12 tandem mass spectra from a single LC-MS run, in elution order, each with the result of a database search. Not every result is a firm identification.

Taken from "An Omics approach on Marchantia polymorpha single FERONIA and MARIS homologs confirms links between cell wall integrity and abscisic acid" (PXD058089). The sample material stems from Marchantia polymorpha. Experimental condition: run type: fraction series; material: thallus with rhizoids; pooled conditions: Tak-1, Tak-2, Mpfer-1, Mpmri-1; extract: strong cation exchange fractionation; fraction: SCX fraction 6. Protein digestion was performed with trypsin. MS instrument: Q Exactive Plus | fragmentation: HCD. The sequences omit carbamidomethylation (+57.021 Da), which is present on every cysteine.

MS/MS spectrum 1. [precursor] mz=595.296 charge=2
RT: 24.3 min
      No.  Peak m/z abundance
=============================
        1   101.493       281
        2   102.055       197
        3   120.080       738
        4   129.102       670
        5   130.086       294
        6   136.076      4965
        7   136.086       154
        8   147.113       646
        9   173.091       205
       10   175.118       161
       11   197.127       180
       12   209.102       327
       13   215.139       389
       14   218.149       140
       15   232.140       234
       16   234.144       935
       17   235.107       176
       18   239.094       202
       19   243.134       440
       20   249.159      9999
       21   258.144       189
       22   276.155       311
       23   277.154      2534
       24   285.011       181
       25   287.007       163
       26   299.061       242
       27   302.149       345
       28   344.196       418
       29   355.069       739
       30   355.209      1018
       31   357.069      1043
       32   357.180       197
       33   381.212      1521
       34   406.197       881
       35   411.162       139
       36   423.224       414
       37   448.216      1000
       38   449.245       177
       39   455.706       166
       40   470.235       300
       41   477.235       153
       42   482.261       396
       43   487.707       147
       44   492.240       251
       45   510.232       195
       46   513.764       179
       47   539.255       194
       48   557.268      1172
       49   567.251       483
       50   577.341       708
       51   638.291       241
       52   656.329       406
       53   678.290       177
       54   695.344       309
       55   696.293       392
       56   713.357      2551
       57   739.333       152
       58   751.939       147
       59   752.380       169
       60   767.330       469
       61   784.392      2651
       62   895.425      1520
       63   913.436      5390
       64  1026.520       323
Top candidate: YIEAGVSDHAK
Confidence: secure, 99%
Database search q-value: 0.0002; Protein's organism: Marchantia polymorpha
Fragment annotation: 102.055 [immonium E], 129.102 [y1-H2O], 130.086 [y1-NH3], 136.076 [immonium Y], 147.113 [y1], 209.102 [int HA], 215.139 [int IE-CO], 218.149 [y2], 243.134 [int IE], 249.159 [a2], 277.154 [b2], 355.209 [y3], 357.180 [y7++], 406.197 [b3], 411.162 [int SDHA], 448.216 [y9-H2O++], 470.235 [y4], 477.235 [b4], 513.764 [y10++], 539.255 [y5-H2O], 557.268 [y5], 656.329 [y6], 695.344 [y7-H2O], 713.357 [y7], 784.392 [y8], 895.425 [y9-H2O], 913.436 [y9], 1026.520 [y10]

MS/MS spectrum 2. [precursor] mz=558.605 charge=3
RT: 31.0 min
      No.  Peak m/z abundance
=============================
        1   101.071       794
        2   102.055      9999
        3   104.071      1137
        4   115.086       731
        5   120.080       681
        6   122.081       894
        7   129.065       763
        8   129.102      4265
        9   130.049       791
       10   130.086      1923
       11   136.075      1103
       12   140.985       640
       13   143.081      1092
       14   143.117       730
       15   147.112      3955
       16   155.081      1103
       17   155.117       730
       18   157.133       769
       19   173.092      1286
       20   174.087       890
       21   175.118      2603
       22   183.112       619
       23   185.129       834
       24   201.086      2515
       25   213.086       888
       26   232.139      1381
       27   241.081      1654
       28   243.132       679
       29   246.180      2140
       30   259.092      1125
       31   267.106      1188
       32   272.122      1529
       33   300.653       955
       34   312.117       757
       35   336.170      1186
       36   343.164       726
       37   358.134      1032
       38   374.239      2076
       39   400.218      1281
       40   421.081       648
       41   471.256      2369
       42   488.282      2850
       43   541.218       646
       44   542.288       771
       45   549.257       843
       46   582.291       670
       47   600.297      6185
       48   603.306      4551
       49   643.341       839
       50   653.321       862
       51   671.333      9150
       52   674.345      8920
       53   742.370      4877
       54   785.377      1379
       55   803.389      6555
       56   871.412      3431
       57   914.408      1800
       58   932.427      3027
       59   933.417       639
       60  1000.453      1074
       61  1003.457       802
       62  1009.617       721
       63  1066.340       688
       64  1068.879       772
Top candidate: KAEAAEAAEEADNGAVK
Confidence: secure, 99%
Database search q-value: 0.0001; Protein's organism: Marchantia polymorpha
Fragment annotation: 101.071 [int GA-CO], 102.055 [immonium E], 115.086 [int AA-CO], 129.065 [int GA], 129.102 [y1-H2O], 130.086 [y1-NH3], 143.081 [int AA], 147.112 [y1], 173.092 [int AE-CO], 183.112 [b2-NH3], 201.086 [int AE], 241.081 [int EE-H2O], 246.180 [y2], 259.092 [int EE], 272.122 [int AEA], 300.653 [b6++], 336.170 [b7++], 358.134 [int ADNG], 374.239 [y4], 400.218 [b4], 471.256 [b5], 488.282 [y5], 582.291 [b6-H2O], 600.297 [b6], 603.306 [y6], 643.341 [a7], 653.321 [b7-H2O], 671.333 [b7], 674.345 [y7], 742.370 [b8], 785.377 [y8-H2O], 803.389 [y8], 871.412 [b9], 914.408 [y9-H2O], 932.427 [y9], 1000.453 [b10], 1003.457 [y10]

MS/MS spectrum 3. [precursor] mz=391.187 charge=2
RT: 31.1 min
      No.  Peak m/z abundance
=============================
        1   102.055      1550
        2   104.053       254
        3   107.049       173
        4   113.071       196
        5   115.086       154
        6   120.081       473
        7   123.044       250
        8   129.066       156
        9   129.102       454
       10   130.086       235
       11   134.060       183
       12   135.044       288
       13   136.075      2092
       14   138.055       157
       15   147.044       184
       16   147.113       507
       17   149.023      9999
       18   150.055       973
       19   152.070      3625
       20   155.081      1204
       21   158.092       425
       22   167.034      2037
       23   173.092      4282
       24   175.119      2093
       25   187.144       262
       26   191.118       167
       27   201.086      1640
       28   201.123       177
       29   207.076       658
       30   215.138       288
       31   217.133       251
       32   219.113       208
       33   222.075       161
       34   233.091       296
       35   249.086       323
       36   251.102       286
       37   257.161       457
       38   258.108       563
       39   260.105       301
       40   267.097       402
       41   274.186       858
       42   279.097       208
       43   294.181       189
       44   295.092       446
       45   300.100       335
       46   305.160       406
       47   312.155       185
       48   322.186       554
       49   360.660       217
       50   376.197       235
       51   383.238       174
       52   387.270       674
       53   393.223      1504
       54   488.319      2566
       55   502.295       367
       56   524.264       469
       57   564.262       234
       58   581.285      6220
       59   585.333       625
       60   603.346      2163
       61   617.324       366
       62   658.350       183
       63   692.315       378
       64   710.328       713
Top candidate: AEGMAFR
Confidence: secure, 99%
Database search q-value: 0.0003; Protein's organism: Marchantia polymorpha
Fragment annotation: 102.055 [immonium E], 104.053 [immonium M], 120.081 [immonium F], 158.092 [y1-NH3], 173.092 [a2], 175.119 [y1], 201.086 [b2], 258.108 [b3], 260.105 [int GMA], 305.160 [y2-NH3], 322.186 [y2], 376.197 [y3-NH3], 393.223 [y3], 524.264 [y4], 564.262 [y5-NH3], 581.285 [y5], 692.315 [y6-H2O], 710.328 [y6]

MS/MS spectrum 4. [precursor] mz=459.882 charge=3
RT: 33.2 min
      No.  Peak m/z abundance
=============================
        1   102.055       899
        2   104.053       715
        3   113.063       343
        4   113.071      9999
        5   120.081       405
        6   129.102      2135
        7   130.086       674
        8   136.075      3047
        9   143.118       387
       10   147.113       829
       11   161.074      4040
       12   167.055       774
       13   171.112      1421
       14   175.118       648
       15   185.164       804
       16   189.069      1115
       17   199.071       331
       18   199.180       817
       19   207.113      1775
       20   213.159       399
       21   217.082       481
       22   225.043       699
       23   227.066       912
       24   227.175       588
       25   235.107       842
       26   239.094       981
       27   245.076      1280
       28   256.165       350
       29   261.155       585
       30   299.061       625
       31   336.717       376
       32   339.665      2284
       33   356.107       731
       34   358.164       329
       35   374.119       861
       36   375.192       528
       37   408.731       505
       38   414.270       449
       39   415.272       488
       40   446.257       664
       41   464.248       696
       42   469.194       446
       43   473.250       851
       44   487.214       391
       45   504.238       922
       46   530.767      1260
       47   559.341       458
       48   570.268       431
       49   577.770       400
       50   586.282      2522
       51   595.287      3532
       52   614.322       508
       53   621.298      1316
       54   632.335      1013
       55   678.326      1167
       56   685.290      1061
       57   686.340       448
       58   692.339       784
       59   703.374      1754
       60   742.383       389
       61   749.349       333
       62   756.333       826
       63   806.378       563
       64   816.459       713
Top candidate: GMEDELAKENNK
Confidence: secure, 99%
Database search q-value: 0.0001; Protein's organism: Marchantia polymorpha
Fragment annotation: 102.055 [immonium E], 104.053 [immonium M], 129.102 [y1-H2O], 130.086 [y1-NH3], 147.113 [y1], 161.074 [a2], 189.069 [b2], 261.155 [y2], 356.107 [int EDE-H2O], 374.119 [int EDE], 408.731 [y7++], 464.248 [y8-H2O++], 473.250 [y8++], 487.214 [y4-NH3], 504.238 [y4], 530.767 [y9++], 586.282 [y10-H2O++], 595.287 [y10++], 614.322 [y5-H2O], 632.335 [y5], 686.340 [y6-NH3], 703.374 [y6], 816.459 [y7]

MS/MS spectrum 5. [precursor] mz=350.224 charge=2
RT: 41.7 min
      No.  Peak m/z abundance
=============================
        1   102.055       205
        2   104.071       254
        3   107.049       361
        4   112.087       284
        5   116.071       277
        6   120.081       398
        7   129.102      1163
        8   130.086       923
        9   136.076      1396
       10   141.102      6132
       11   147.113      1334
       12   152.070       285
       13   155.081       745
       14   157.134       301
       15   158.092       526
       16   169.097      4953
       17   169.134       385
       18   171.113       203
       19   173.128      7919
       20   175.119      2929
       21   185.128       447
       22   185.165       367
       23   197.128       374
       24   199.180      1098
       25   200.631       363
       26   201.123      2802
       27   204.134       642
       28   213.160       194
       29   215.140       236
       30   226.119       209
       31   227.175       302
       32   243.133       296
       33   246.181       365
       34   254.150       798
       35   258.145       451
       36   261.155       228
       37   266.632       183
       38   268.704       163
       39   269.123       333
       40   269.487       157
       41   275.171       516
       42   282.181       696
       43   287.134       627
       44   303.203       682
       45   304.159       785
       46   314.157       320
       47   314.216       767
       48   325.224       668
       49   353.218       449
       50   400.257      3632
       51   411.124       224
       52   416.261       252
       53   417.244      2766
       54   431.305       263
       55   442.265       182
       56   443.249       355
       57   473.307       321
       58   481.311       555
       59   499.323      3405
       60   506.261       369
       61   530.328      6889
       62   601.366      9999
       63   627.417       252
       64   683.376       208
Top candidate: SIVPGVK
Confidence: favoured, 75%
Fragment annotation: 129.102 [y1-H2O], 130.086 [y1-NH3], 147.113 [y1], 173.128 [a2], 200.631 [y4++], 201.123 [b2], 246.181 [y2], 254.150 [int VPG], 282.181 [b3-H2O], 303.203 [y3], 353.218 [int VPGV], 400.257 [y4], 499.323 [y5]

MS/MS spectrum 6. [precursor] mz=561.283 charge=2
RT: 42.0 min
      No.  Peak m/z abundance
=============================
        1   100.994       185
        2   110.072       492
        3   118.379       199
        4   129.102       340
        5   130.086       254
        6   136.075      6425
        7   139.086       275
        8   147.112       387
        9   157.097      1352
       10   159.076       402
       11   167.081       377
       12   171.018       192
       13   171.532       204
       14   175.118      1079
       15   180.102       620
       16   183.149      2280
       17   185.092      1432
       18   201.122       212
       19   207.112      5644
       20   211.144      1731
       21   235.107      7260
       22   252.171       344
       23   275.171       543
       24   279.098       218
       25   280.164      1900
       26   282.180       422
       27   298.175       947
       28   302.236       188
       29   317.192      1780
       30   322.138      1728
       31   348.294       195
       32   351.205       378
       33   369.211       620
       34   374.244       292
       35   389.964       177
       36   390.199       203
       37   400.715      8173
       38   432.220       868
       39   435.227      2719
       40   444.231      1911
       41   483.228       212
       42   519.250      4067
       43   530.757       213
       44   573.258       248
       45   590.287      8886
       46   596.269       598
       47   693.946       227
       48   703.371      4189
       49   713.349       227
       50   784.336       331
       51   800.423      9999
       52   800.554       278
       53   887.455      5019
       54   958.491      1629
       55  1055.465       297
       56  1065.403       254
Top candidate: YASPLASDAAR
Confidence: secure, 99%
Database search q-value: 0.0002
Fragment annotation: 136.075 [immonium Y], 157.097 [int SP-CO], 159.076 [int AS], 167.081 [int SP-H2O], 175.118 [y1], 183.149 [int PL-CO], 185.092 [int SP], 207.112 [a2], 211.144 [int PL], 235.107 [b2], 280.164 [int SPL-H2O], 282.180 [int PLA], 298.175 [int SPL], 317.192 [y3], 322.138 [b3], 369.211 [int ASPL], 400.715 [y8++], 432.220 [y4], 435.227 [y9-H2O++], 444.231 [y9++], 519.250 [y5], 573.258 [y6-NH3], 590.287 [y6], 703.371 [y7], 800.423 [y8], 887.455 [y9], 958.491 [y10]

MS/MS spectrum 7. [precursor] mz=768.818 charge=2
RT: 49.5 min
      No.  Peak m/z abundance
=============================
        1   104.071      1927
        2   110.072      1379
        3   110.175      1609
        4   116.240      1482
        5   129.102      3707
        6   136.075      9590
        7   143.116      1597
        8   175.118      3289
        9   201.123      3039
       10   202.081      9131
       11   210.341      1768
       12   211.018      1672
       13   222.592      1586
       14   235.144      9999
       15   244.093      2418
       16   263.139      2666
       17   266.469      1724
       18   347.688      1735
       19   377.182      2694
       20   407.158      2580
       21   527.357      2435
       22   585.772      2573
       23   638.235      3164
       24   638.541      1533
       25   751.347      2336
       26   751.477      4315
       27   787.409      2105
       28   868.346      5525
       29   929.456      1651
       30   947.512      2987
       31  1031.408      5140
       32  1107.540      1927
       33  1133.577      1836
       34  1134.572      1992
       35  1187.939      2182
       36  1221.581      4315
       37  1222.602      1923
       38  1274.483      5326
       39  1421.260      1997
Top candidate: YVNEYVMCNGCK
Confidence: probable, 90%
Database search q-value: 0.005; Protein's organism: Marchantia polymorpha
Fragment annotation: 129.102 [y1-H2O], 136.075 [immonium Y], 235.144 [a2], 263.139 [b2], 377.182 [b3], 407.158 [int NEY], 638.235 [y5], 868.346 [y7], 1031.408 [y8], 1274.483 [y10]

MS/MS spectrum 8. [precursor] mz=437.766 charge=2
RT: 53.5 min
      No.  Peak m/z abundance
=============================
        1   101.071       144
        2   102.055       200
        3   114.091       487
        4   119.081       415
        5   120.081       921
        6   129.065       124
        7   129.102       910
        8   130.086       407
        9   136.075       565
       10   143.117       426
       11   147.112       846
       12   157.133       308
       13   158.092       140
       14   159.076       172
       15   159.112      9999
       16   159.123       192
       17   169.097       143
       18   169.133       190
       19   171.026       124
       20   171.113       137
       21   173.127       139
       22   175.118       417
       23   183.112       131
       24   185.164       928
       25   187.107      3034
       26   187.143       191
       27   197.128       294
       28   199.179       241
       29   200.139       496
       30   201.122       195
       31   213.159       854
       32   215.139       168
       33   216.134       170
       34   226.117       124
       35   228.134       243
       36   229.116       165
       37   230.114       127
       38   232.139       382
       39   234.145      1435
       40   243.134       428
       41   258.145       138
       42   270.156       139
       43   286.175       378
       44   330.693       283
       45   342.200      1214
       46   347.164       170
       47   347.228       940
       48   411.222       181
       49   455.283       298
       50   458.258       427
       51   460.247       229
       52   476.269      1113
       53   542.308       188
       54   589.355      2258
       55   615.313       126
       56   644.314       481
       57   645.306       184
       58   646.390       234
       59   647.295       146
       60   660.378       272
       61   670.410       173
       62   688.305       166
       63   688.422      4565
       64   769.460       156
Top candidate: SVVLELSK
Confidence: secure, 99%
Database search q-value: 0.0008; Protein's organism: Marchantia polymorpha
Fragment annotation: 102.055 [immonium E], 129.102 [y1-H2O], 130.086 [y1-NH3], 147.112 [y1], 159.112 [a2], 169.097 [b2-H2O], 173.127 [int LS-CO], 183.112 [int LS-H2O], 185.164 [int VL-CO], 187.107 [b2], 201.122 [int LS], 213.159 [int VL], 215.139 [int LE-CO], 216.134 [y2-H2O], 234.145 [y2], 243.134 [int LE], 286.175 [b3], 342.200 [int VLE], 347.228 [y3], 455.283 [int VLEL], 458.258 [y4-H2O], 476.269 [y4], 589.355 [y5], 670.410 [y6-H2O], 688.422 [y6]

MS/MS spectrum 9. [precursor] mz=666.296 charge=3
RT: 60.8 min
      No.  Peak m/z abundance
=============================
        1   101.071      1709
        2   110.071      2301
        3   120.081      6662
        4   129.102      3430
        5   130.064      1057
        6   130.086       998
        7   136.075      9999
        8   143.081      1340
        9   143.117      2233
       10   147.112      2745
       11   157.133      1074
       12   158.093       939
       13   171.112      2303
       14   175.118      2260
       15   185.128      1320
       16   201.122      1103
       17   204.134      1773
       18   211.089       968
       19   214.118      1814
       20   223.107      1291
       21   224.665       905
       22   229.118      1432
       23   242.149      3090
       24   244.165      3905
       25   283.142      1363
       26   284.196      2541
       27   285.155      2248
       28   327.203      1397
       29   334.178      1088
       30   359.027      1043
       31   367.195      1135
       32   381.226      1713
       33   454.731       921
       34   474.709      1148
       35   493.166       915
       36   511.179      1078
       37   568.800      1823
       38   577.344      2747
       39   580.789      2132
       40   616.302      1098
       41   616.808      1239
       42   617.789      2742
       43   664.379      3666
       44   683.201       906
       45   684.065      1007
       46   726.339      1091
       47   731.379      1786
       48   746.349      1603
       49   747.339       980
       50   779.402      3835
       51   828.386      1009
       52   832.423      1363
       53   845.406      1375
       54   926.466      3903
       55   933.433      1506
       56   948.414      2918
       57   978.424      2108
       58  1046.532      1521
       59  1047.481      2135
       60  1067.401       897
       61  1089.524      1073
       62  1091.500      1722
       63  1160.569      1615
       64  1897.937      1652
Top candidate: QDNSTMGSSYFDSPVHPK
Confidence: secure, 99%
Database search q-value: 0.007
Fragment annotation: 101.071 [a1], 110.071 [immonium H], 120.081 [immonium F], 129.102 [y1-H2O], 130.086 [y1-NH3], 136.075 [immonium Y], 147.112 [y1], 244.165 [y2], 381.226 [y3], 454.731 [y8-H2O++], 577.344 [y5], 664.379 [y6], 726.339 [y13++], 779.402 [y7], 926.466 [y8], 1089.524 [y9]

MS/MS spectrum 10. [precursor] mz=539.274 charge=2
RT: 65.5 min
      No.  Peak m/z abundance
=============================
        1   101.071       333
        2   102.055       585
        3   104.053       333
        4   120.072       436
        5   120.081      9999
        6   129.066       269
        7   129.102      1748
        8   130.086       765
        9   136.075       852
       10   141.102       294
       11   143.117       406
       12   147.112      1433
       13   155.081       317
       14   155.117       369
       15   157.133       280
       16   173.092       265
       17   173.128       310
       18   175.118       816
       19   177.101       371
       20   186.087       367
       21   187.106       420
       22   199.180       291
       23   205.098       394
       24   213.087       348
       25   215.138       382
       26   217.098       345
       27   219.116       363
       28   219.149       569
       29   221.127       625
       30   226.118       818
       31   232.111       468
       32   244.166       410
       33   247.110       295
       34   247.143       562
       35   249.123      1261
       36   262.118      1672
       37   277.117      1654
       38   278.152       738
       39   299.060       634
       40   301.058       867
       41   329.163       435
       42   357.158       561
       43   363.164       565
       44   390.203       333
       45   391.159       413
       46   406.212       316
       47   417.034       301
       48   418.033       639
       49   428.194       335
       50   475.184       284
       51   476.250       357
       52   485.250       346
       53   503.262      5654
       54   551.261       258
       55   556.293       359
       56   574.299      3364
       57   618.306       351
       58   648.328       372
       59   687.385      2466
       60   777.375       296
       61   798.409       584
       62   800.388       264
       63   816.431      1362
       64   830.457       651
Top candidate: GGFELAPGAMK
Confidence: secure, 99%
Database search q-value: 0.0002
Fragment annotation: 101.071 [int GA-CO], 102.055 [immonium E], 104.053 [immonium M], 120.081 [immonium F], 129.066 [int GA], 129.102 [y1-H2O], 130.086 [y1-NH3], 147.112 [y1], 155.081 [int PG], 177.101 [int GF-CO], 205.098 [int GF], 226.118 [int APG], 249.123 [int FE-CO], 262.118 [b3], 277.117 [int FE], 278.152 [y2], 357.158 [int PGAM], 363.164 [a4], 390.203 [int FEL], 391.159 [b4], 406.212 [y4], 503.262 [y5], 574.299 [y6], 687.385 [y7], 798.409 [y8-H2O], 800.388 [b9], 816.431 [y8]

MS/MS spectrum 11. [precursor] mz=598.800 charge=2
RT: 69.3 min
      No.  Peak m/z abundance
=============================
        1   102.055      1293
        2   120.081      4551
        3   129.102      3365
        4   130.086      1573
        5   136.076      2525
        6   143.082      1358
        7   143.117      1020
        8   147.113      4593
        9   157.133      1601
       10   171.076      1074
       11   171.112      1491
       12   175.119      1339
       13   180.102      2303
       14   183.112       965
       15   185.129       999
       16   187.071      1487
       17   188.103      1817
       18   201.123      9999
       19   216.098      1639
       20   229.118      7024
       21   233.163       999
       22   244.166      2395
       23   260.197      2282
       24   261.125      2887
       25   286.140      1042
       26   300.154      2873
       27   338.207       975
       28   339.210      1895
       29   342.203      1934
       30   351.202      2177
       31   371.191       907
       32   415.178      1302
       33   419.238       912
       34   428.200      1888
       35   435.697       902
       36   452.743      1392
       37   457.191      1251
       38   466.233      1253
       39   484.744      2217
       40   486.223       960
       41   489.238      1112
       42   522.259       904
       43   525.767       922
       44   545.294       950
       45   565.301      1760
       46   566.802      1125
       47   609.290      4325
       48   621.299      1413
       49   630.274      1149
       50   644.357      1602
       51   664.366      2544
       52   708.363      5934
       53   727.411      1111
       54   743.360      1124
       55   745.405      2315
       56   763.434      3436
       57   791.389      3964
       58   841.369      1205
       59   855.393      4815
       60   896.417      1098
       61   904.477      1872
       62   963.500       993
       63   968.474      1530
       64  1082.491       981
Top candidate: DIIM[+15.9949]VSDM[+15.9949]IK
Confidence: secure, 99%
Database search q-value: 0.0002; Protein's organism: Marchantia polymorpha
Fragment annotation: 129.102 [y1-H2O], 130.086 [y1-NH3], 147.113 [y1], 201.123 [a2], 229.118 [b2], 260.197 [y2], 342.203 [b3], 428.200 [y7++], 452.743 [y8-CH4SO++], 484.744 [y8++], 489.238 [b4], 522.259 [y4], 545.294 [y5-CH4SO], 566.802 [parent-CH4SO++], 609.290 [y5], 644.357 [y6-CH4SO], 708.363 [y6], 855.393 [y7], 904.477 [y8-CH4SO], 968.474 [y8]

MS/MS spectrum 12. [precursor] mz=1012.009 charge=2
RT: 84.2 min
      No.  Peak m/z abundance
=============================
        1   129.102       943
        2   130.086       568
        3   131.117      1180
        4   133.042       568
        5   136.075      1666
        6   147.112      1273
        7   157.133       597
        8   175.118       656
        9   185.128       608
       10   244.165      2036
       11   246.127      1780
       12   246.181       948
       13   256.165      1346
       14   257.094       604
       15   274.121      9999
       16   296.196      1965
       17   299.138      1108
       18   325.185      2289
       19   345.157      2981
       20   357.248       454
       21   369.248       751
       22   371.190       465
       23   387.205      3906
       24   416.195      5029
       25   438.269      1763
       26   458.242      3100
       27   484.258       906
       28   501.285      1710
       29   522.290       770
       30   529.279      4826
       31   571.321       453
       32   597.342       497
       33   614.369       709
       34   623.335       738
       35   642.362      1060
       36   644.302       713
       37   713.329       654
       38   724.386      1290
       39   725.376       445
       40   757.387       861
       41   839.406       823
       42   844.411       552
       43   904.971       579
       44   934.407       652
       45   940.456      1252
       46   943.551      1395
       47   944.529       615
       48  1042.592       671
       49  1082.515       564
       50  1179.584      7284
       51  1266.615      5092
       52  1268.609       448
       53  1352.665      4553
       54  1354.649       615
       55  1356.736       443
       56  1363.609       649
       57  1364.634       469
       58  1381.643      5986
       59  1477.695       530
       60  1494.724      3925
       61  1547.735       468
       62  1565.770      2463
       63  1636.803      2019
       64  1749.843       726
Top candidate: ICIAALDSPAATDTTFEVK
Confidence: secure, 99%
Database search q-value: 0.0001; Protein's organism: Marchantia polymorpha
Fragment annotation: 129.102 [y1-H2O], 130.086 [y1-NH3], 133.042 [immonium C(cam)], 147.112 [y1], 157.133 [int IA-CO], 185.128 [int IA], 246.127 [a2], 246.181 [y2], 256.165 [int IAA], 274.121 [b2], 345.157 [int CIA], 369.248 [int IAAL], 371.190 [int AALD], 387.205 [b3], 416.195 [int CIAA], 458.242 [b4], 501.285 [a5], 522.290 [y4], 529.279 [b5], 614.369 [a6], 623.335 [y5], 642.362 [b6], 724.386 [y6], 757.387 [b7], 839.406 [y7], 940.456 [y8], 1179.584 [y11], 1266.615 [y12], 1381.643 [y13], 1477.695 [y14-NH3], 1494.724 [y14], 1565.770 [y15], 1636.803 [y16]